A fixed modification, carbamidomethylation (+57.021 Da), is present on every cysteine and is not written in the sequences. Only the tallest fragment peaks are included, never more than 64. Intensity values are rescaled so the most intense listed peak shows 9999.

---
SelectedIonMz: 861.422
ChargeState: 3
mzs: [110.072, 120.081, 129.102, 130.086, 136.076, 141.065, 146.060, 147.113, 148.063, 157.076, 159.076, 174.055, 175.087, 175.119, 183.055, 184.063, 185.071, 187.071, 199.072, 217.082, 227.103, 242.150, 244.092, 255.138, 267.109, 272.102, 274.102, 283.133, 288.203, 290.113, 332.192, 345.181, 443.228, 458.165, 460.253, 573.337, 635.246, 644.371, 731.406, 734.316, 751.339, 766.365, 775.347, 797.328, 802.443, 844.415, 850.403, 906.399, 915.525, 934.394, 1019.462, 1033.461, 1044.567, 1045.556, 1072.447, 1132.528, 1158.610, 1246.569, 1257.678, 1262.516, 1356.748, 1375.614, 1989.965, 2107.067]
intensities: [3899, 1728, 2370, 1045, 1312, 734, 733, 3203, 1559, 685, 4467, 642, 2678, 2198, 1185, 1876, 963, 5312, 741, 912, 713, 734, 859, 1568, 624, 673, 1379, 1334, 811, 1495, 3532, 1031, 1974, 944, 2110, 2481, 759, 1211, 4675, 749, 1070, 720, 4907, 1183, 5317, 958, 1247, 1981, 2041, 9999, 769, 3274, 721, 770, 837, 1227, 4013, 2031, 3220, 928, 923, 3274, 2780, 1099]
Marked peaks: 802.443 y8 | 187.071 b2 | 731.406 y7 | 159.076 a2 | 1158.610 y11 | 110.072 Imm-H | 332.192 y3 | 1257.678 y12 | 147.113 y1 | 573.337 y5 | 129.102 y1-18 | 460.253 y4 | 915.525 y9 | 443.228 y4-17 | 290.113 internal SW(ox) | 274.102 b3 | 644.371 y6 | 2107.067 y19 | 130.086 y1-17 | 458.165 b4-18 | 1356.748 y13 | 244.092 internal NE | 242.150 internal LQ | 1044.567 y10 | 272.102 internal SW(ox)-18 | 267.109 internal EH
Possible identities:
- DASW(ox)VQQEEHVVNELASALQGQK	90%
PTMs: oxidation on W4 | Elemental formula: C110H172N32O40 | Calculated monoisotopic mass: 2581.2409 Da | Share of listed intensity explained: 49%

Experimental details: Species in the dataset: Spodoptera frugiperda and Trichoplusia ni. The sample: strain: Sf21; material: cells; extract: tryptic peptides, high pH reversed-phase prefractionated; method: MaxQuant Andromeda peak list, HCD FTMS. Enzymatic digestion was performed using trypsin. Charge deconvolution was applied to those fragments whose charge was readable.